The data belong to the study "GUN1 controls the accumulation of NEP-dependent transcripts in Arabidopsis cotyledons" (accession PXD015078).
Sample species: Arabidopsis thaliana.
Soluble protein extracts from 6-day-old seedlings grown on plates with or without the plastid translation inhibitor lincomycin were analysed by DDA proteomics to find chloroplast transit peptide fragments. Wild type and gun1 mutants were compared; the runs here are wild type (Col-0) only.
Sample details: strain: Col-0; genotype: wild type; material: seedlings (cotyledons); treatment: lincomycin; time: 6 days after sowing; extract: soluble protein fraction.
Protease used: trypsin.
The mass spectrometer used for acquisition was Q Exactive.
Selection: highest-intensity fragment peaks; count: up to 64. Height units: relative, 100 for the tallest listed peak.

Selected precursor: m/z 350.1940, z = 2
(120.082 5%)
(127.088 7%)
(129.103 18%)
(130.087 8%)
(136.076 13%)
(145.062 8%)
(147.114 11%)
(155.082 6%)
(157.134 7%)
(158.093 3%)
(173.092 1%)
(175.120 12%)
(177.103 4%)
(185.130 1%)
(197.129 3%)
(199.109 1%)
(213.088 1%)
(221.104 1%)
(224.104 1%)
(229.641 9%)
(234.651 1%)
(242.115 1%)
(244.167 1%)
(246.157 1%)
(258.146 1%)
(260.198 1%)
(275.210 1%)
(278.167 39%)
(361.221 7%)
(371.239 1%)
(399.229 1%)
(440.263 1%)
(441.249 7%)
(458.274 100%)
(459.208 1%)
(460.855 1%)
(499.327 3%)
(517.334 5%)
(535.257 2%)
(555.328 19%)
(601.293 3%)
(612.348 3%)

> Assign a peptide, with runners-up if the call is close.
SGPPSVR
Certainty: 0.99

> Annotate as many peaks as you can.
- 175.120: y1
- 361.221: y3
- 458.274: y4
- 229.641: y4^2
- 555.328: y5
- 278.167: y5^2
- 612.348: y6
- 145.062: b2
- 242.115: b3
- 158.093: y1-17
- 440.263: y4-18
- 441.249: y4-17
- 224.104: b3-18
- 127.088: int GP-28
- 155.082: int GP

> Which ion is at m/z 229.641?
The peak at m/z 229.641 is y4^2: the last 4 residues (PSVR), charge 2+.